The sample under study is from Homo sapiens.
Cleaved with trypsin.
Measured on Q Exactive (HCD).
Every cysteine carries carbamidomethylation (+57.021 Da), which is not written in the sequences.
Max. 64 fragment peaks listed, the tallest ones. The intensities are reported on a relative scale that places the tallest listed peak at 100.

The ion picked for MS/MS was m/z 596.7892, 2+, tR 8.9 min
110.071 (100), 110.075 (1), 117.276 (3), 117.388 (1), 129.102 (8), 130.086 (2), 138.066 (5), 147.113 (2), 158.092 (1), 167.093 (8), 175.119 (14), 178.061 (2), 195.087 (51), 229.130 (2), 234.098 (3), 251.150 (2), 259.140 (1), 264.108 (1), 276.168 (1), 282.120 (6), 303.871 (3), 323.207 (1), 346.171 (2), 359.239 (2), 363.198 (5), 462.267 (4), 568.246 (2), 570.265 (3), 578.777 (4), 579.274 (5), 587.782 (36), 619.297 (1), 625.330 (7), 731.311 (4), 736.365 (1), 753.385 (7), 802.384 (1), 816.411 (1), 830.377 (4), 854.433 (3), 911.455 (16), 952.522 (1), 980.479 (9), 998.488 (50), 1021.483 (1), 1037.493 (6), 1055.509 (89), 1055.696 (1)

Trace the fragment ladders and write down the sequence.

For the precursor at m/z 596.7892 in charge state 2+, the neutral mass is 1191.564 Da.

y series | from C-terminus | start H2O + H+ (19.018):
y1 175.119: +156.101 = R
y2 276.168: +101.049 = T
y3 363.198: +87.030 = S
y4 462.267: +99.069 = V
y5 625.330: +163.063 = Y
y6 753.385: +128.055 = Q
y7 854.433: +101.048 = T
y8 911.455: +57.022 = G
y9 998.488: +87.033 = S
y10 1055.509: +57.021 = G
End of the y ladder to MH+: 137.06 = H

b-ion series, N-terminus onward, starting at 1.007 (a proton):
b2 195.087: +194.080 = tentatively G + H, order unknown
b3 282.120: +87.033 = S
b ion 568.246: +286.126 = a stretch of undetermined residues
b ion 731.311: +163.065 = Y
b ion 830.377: +99.066 = V
Whole peptide (MH+, less water) minus the last b ion: 344.18 = a stretch of undetermined residues

matched_peptide = HGSGTQYVSTR; calculated_mass = 1191.563 Da.

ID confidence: very high
Fragment annotation: 110.071 is immonium H, 1055.509 is y(10)+, 195.087 is b(2)+, 998.488 is y(9)+, 587.782 is parent-H2O++, 911.455 is y(8)+, 175.119 is y(1)+, 980.479 is y(9)-H2O+, 167.093 is a(2)+, 625.330 is y(5)+, 753.385 is y(6)+, 1037.493 is y(10)-H2O+, 282.120 is b(3)+, 363.198 is y(3)+, 731.311 is b(7)+, 462.267 is y(4)+, 830.377 is b(8)+, 854.433 is y(7)+, 346.171 is y(3)-NH3+, 568.246 is b(6)+, 276.168 is y(2)+, 264.108 is b(3)-H2O+, 259.140 is y(2)-NH3+, 736.365 is y(6)-NH3+, 802.384 is a(8)+, 158.092 is y(1)-NH3+